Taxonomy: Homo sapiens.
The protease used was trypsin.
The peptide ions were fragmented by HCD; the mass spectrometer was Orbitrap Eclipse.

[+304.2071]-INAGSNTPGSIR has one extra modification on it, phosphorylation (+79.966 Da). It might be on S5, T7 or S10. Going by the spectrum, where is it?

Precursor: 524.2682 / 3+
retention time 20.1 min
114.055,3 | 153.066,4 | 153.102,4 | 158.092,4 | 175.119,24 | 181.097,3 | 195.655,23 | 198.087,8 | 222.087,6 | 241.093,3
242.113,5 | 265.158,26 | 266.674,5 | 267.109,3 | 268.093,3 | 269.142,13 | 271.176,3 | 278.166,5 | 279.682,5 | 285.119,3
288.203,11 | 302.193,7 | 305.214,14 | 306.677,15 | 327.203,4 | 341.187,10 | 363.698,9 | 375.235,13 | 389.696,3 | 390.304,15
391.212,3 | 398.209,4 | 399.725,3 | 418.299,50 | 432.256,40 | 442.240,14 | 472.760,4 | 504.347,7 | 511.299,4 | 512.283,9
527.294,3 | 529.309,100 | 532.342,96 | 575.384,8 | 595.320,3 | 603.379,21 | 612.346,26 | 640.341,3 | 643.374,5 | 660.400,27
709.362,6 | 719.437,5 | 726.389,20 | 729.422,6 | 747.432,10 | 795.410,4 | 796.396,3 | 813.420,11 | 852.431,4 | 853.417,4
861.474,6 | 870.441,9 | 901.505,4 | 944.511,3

Judged by b5 at 747.432 and b6 at 861.474, the fit is to T7 and not to S5. Modification at T7 explains y5 2+ at 265.158, y4 at 432.256 and y5 at 529.309; modification at S10 does not. The site turns out to be T7: [+304.2071]-INAGSNT[+79.9663]PGSIR.

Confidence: 0.99
Ions assigned: 529.309 -> y5; 532.342 -> b2; 418.299 -> b1; 432.256 -> y4; 660.400 -> b4; 265.158 -> y5 2+; 612.346 -> y6-H3PO4; 175.119 -> y1; 603.379 -> b3; 726.389 -> y7-H3PO4; 306.677 -> y6-H3PO4 2+; 390.304 -> a1; 305.214 -> tag ion; 375.235 -> y3; 288.203 -> y2; 813.420 -> y8-H3PO4; 747.432 -> b5; 512.283 -> y5-NH3; 870.441 -> y9-H3PO4; 363.698 -> y7-H3PO4 2+; 575.384 -> a3; 504.347 -> a2; 729.422 -> b5-H2O; 861.474 -> b6; 643.374 -> b4-NH3; 719.437 -> a5; 242.113 -> int. PGS; 158.092 -> y1-NH3; 511.299 -> y5-H2O; 271.176 -> y2-NH3; 944.511 -> b7-H3PO4